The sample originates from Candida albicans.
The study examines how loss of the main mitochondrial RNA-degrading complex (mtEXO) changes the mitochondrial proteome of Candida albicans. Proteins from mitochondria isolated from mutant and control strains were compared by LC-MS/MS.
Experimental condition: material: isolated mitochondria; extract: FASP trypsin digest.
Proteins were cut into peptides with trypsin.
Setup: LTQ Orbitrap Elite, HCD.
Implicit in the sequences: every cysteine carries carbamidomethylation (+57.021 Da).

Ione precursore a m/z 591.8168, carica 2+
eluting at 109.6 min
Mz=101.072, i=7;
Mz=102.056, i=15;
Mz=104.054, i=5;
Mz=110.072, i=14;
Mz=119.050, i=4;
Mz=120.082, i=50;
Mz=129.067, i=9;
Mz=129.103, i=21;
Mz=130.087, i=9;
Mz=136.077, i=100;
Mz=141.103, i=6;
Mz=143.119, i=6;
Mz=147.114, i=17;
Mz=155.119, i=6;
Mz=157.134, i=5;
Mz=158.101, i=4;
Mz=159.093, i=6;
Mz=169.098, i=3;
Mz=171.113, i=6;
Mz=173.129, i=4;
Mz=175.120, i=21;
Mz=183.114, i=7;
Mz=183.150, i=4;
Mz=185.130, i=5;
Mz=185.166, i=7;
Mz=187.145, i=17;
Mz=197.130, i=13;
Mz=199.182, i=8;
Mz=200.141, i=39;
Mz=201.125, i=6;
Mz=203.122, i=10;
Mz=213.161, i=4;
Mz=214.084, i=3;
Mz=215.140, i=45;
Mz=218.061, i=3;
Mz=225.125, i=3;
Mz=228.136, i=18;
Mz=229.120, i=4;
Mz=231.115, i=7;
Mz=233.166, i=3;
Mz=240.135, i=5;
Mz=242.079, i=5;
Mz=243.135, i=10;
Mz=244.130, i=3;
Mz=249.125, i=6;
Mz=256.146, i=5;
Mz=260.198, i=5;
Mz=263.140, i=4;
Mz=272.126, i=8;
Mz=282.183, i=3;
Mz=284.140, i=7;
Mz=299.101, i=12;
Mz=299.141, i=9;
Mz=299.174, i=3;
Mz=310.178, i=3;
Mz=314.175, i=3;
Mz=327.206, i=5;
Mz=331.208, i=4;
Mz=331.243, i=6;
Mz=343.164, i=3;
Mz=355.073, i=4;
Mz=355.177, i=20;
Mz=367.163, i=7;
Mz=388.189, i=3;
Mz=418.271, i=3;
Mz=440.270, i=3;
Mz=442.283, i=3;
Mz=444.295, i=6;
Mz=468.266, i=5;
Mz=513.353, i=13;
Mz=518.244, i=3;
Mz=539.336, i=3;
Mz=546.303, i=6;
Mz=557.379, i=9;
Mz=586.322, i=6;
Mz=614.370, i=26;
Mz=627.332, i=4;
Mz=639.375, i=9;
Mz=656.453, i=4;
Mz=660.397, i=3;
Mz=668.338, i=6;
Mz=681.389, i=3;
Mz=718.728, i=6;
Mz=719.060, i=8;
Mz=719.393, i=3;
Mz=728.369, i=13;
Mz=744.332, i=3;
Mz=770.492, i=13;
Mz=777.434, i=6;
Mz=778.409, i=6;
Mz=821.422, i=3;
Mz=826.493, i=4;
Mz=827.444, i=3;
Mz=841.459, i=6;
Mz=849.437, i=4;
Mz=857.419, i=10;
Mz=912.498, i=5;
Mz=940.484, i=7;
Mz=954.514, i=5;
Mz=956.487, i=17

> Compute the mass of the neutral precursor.
With 1.00728 as the proton mass, (m/z − 1.00728) × 2 = 1181.619 Da.

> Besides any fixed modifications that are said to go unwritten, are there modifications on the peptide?
No.

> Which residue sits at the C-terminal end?
Lysine (K)

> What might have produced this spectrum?
EIYYPWAIK
Certainty: firm, 98%
Other candidates: none close

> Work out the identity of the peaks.
102.056 is a1, 129.103 is y1-H2O, 130.087 is y1-NH3, 136.077 is Imm-Y, 147.114 is y1, 159.093 is Imm-W, 215.140 is a2, 225.125 is b2-H2O, 243.135 is b2, 260.198 is y2, 299.174 is y5-NH3(2+), 355.177 is internal PWA, 388.189 is b3-H2O, 468.266 is internal PWAI, 518.244 is internal YPWA, 614.370 is y5, 777.434 is y6

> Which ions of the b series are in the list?
b2.

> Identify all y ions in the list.
y1, y2, y5 and y6.

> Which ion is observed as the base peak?
Assignment for m/z 136.077: Imm-Y, i.e. the immonium ion of tyrosine.